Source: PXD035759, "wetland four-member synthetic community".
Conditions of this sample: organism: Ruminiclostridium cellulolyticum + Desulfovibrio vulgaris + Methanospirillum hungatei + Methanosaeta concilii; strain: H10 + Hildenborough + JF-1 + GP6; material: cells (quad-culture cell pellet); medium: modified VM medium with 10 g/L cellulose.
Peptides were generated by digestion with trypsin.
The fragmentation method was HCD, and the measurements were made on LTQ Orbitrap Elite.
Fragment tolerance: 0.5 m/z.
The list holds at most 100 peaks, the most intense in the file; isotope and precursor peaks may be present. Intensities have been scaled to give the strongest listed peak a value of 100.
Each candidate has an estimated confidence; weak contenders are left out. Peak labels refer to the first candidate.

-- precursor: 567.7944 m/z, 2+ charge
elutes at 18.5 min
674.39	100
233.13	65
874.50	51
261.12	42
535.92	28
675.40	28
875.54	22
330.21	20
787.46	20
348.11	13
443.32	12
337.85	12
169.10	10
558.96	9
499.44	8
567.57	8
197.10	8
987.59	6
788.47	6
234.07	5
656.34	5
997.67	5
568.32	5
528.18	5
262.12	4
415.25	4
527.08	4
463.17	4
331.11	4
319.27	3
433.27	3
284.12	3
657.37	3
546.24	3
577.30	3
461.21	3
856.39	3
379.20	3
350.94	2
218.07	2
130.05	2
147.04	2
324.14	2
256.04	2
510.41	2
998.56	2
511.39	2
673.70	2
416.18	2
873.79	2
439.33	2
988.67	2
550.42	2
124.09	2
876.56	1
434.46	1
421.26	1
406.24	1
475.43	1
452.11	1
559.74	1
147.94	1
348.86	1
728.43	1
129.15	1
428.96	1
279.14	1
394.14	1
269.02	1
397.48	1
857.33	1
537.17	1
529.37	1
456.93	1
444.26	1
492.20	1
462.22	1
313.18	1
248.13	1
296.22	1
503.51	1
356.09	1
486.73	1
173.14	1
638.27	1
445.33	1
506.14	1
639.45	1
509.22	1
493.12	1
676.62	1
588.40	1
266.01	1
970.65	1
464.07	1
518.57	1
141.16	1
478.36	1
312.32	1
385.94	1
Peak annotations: 147.04 = y1, 218.07 = y2, 319.27 = y3, 463.17 = y5, 577.30 = y6, 674.39 = y7, 337.85 = y7++, 787.46 = y8, 874.50 = y9, 987.59 = y10, 261.12 = b2, 348.11 = b3, 461.21 = b4, 130.05 = y1-NH3, 656.34 = y7-H2O, 856.39 = y9-H2O, 330.21 = b3-H2O, 443.32 = b4-H2O, 233.13 = a2, 433.27 = a4, 558.96 = prec-H2O++, 444.26 = b4-H2O iso1, 462.22 = b4 iso1, 464.07 = y5 iso1, 675.40 = y7 iso1, 857.33 = y9-H2O iso1, 875.54 = y9 iso1, 988.67 = y10 iso1
Best candidate: M(+15.99)LSIPNGSTAK [0.99]
Molecular formula: C47H83N13O17S
Calculated mass: 1133.5751 Da
Precursor mass error: -0.7 ppm
Backbone bonds with an ion: 9 of 10
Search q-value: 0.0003
From protein: Uncharacterized protein (Ccel_3336, B8I1J0)
Protein positions: 65-75
Organism: Ruminiclostridium cellulolyticum
Measured neutral mass: 1133.574 Da